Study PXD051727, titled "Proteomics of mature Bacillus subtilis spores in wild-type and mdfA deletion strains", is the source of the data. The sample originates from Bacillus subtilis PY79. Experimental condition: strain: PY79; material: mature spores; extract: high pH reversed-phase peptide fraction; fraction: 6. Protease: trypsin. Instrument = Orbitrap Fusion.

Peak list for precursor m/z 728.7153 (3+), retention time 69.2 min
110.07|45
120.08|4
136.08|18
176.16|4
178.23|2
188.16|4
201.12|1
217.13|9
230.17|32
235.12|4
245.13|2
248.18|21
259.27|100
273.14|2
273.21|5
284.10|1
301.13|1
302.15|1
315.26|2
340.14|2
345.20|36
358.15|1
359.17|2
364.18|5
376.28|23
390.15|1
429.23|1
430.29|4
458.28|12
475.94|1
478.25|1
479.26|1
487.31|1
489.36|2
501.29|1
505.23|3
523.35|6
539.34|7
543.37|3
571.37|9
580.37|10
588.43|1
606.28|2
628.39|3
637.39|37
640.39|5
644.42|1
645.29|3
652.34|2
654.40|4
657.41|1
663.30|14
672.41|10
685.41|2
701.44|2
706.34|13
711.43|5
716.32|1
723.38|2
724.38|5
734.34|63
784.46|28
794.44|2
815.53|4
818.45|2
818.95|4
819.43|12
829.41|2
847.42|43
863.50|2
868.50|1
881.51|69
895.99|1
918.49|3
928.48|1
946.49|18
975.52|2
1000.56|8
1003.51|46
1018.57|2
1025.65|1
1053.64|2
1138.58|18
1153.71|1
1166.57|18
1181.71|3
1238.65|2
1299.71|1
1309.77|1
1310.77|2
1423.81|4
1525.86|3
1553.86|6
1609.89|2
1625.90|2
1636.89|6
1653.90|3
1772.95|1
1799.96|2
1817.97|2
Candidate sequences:
- [TMT6plex]-N[Deamidated]C[Carbamidomethyl]TGAIVGYHPFGGFK[TMT6plex] (0.99)
Modifications: a TMT 6/10/11-plex tag on the N-terminus, deamidation on N1, carbamidomethylation on C2 and a TMT 6/10/11-plex tag on K16; Elemental formula: C95[13C]8H152N22[15N]2O26S; Error: +0.1 ppm; Intensity explained: 66%; Bonds covered: 15 of 15; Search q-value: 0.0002; From protein: 1-pyrroline-5-carboxylate dehydrogenase 2 (putC, P94391); Location: 473-488; Protein's organism: Bacillus subtilis; Neutral mass: 2183.124 Da; Order not shown by the fragments: none
Fragment ions:
110.07  imm(H)
120.08  imm(F)
136.08  imm(Y)
217.13  int PF-CO
230.17  intact tag
235.12  int HP
245.13  int PF
273.14  int YH-CO
301.13  int YH
302.15  int PFG
345.20  b1
358.15  int GYH
359.17  int PFGG
376.28  y1
390.15  int C[Carbamidomethyl]TGA
505.23  b2
523.35  y2
580.37  y3
606.28  b3
637.39  y4
645.29  b4-H2O
663.30  b4
706.34  a5
716.32  b5-H2O
734.34  b5
784.46  y5
819.43  a6
829.41  b6-H2O
847.42  b6
881.51  y6
918.49  a7
928.48  b7-H2O
946.49  b7
975.52  a8
1003.51  b8
1018.57  y7
1138.58  a9
1166.57  b9
1238.65  y9